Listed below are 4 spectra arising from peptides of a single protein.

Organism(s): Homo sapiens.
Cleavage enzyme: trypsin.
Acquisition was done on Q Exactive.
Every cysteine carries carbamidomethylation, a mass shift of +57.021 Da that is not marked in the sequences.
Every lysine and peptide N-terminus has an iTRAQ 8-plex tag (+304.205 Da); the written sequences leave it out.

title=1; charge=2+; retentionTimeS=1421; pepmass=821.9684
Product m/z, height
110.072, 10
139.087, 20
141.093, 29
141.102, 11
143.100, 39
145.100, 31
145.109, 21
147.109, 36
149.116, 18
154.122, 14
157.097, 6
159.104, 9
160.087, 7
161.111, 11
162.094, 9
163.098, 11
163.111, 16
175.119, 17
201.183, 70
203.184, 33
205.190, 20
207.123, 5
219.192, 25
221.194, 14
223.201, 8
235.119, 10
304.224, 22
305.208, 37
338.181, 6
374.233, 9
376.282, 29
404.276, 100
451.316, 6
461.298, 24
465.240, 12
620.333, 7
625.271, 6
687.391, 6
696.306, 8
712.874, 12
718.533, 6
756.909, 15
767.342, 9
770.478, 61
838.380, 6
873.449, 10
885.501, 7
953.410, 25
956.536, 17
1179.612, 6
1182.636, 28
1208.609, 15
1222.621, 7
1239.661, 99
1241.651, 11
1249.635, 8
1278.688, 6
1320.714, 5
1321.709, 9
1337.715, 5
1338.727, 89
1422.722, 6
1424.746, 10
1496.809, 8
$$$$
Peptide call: VGPEADKYR
Conf.: 0.99
Other candidates: -
Identified fragments: [(175.119, "y1"), (338.181, "y2"), (770.478, "y3"), (885.501, "y4"), (956.536, "y5"), (1182.636, "y7"), (1239.661, "y8"), (620.333, "y8 2+"), (404.276, "b1"), (461.298, "b2"), (687.391, "b4"), (873.449, "b6"), (1222.621, "y8-NH3"), (376.282, "a1"), (305.208, "tag ion")]

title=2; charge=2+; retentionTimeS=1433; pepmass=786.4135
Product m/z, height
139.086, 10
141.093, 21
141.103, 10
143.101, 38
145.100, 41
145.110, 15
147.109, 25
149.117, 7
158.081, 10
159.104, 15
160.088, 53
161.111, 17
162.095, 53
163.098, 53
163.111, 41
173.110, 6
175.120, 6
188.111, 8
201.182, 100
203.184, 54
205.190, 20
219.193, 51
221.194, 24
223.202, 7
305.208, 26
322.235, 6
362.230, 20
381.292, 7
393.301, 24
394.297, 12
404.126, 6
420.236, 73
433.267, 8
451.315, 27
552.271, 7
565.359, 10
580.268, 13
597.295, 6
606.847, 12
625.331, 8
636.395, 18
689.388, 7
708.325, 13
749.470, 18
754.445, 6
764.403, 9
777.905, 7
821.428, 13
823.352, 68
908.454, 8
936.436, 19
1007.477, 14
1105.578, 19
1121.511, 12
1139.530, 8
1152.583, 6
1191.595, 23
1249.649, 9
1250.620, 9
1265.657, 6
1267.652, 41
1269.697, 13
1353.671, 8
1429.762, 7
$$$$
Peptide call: DCQDIANK
Conf.: 0.99
Other candidates: -
Identified fragments: [(451.315, "y1"), (565.359, "y2"), (636.395, "y3"), (749.470, "y4"), (1152.583, "y7"), (420.236, "b1"), (580.268, "b2"), (708.325, "b3"), (823.352, "b4"), (936.436, "b5"), (1007.477, "b6"), (1121.511, "b7"), (552.271, "a2"), (777.905, "precursor-NH3 2+")]

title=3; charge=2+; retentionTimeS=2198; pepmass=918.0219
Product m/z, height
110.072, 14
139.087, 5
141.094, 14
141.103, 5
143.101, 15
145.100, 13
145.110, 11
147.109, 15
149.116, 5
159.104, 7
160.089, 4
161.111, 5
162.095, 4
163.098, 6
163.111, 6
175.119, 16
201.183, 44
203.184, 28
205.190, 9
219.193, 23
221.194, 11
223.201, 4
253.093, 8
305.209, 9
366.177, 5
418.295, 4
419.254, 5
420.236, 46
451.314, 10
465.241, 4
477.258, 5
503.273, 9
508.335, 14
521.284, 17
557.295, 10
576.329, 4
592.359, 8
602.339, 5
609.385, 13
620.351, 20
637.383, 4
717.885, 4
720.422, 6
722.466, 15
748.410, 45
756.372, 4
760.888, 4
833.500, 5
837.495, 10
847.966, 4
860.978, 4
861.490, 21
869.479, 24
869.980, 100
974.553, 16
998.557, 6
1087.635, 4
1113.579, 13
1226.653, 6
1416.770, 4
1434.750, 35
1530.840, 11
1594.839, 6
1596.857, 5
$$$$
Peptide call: DTVQIHDITGK
Conf.: 0.99
Other candidates: -
Identified fragments: [(451.314, "y1"), (508.335, "y2"), (609.385, "y3"), (722.466, "y4"), (837.495, "y5"), (419.254, "y5 2+"), (974.553, "y6"), (1087.635, "y7"), (420.236, "b1"), (521.284, "b2"), (620.351, "b3"), (748.410, "b4"), (861.490, "b5"), (998.557, "b6"), (1113.579, "b7"), (557.295, "b7 2+"), (1226.653, "b8"), (503.273, "b2-H2O"), (602.339, "b3-H2O"), (592.359, "a3"), (833.500, "a5"), (366.177, "internal IHD"), (110.072, "Imm-H"), (305.209, "tag ion")]

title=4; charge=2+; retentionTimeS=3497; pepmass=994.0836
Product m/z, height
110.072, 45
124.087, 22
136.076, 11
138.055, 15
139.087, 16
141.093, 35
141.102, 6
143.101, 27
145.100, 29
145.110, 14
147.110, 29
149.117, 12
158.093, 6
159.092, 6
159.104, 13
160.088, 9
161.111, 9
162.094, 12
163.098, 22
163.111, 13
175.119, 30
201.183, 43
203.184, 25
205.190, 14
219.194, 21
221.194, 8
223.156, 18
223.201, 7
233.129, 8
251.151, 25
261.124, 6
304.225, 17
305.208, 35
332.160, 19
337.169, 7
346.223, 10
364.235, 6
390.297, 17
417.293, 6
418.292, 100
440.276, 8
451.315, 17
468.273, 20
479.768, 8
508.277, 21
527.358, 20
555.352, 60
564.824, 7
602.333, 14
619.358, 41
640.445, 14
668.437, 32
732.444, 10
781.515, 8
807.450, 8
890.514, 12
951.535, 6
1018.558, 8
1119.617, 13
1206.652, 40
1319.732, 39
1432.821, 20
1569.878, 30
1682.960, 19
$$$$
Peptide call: IHLISTQSAIPYALR
Conf.: 0.99
Other candidates: -
Identified fragments: [(175.119, "y1"), (619.358, "y5"), (732.444, "y6"), (890.514, "y8"), (1018.558, "y9"), (1119.617, "y10"), (1206.652, "y11"), (1319.732, "y12"), (1432.821, "y13"), (1569.878, "y14"), (418.292, "b1"), (555.352, "b2"), (668.437, "b3"), (781.515, "b4"), (158.093, "y1-NH3"), (602.333, "y5-NH3"), (1682.960, "b13-NH3"), (390.297, "a1"), (527.358, "a2"), (640.445, "a3"), (223.156, "internal HL-CO"), (233.129, "internal PY-CO"), (251.151, "internal HL"), (261.124, "internal PY"), (332.160, "internal PYA"), (364.235, "internal HLI"), (110.072, "Imm-H"), (136.076, "Imm-Y")]

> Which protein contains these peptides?
Fibrinogen gamma chain (FGG, P02679).

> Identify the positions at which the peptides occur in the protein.
DTVQIHDITGK (167-177), DCQDIANK (178-185), IHLISTQSAIPYALR (259-273), VGPEADKYR (293-301).

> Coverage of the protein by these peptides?
Covered residues: 43/453 (9%).